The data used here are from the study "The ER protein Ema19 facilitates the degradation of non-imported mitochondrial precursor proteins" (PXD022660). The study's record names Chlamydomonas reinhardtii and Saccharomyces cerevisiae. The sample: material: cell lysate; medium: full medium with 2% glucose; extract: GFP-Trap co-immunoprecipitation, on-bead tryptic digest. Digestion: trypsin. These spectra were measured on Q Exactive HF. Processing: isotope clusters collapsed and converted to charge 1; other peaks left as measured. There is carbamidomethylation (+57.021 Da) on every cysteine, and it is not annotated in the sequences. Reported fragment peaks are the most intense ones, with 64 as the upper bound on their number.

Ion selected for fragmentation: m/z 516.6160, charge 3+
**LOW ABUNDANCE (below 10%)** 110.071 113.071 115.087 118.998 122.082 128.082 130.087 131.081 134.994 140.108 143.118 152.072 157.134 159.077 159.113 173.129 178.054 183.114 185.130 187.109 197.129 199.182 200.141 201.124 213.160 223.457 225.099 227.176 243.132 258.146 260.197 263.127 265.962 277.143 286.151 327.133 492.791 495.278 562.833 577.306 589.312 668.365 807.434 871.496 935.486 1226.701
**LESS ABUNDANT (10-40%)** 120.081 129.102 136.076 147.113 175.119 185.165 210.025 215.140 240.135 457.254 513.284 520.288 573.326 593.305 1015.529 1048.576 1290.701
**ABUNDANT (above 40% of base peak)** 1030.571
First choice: ASVLELSM(ox)KPSELK (0.99)
Modifications: oxidation on M8
Elemental formula: C67H118N16O23S
Matched intensity: 43%
Protein: rRNA biogenesis protein RRP5 (RRP5, Q05022)
Residues: 975-988
Species: Saccharomyces cerevisiae
Observed mass: 1546.826 Da
Annotation: 1030.571: y9-H2O | 129.102: y1-H2O | 573.326: y5 | 147.113: y1 | 1290.701: y11 | 240.135: b3-H2O | 1048.576: y9 | 130.087: y1-NH3 | 159.077: b2 | 935.486: y8 | 260.197: y2 | 1226.701: y11-CH4SO | 131.081: a2 | 871.496: y8-CH4SO | 258.146: b3 | 589.312: y10++